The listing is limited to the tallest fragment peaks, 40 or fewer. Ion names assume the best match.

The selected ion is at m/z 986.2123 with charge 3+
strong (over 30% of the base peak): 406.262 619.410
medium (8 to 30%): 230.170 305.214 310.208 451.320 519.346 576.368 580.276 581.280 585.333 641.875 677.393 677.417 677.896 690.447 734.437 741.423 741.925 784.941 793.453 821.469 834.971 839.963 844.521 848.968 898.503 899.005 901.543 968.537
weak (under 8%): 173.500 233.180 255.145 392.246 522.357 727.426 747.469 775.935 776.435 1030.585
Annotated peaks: 451.320: y1 +K(+304.21), 522.357: y2 +A, 619.410: y3 +P, 310.208: y3++, 690.447: y4 +A, 747.469: y5 +G, 844.521: y6 +P, 901.543: y7 +G, 1030.585: y8 +E, 392.246: b1 +(+304.21)-S, 585.333: b9++, 641.875: b10++ +I, 677.393: b11++ +A, 741.423: b12++ +Q, 784.941: b13++ +S, 848.968: b14++ +Q, 898.503: b15++ +V, 775.935: b13-H2O++, 839.963: b14-H2O++, 305.214: whole tag, 677.896: b11++ iso1, 741.925: b12++ iso1, 776.435: b13-H2O++ iso1, 899.005: b15++ iso1
First choice: (+304.21)-SPRPTSAPAIAQSQVMEGPGAPAK(+304.21) (firm)
Modified residues: a TMTpro tag on the N-terminus and a TMTpro tag on K24; Theoretical neutral mass: 2955.6097 Da; Precursor mass error: +1.8 ppm; Cleavages seen: 16 of 23; Organism: Rattus norvegicus; Precursor neutral mass: 2955.615 Da; Order not shown by the fragments: P2-A9

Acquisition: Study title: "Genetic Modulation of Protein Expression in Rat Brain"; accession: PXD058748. Sample: Rattus norvegicus. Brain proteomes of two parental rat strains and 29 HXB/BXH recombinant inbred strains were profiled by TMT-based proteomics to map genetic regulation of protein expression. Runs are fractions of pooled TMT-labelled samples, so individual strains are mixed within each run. Conditions of this sample: material: whole brain. Protein cleavage by trypsin. For these measurements the instrument was Orbitrap Fusion and fragmentation was done by HCD.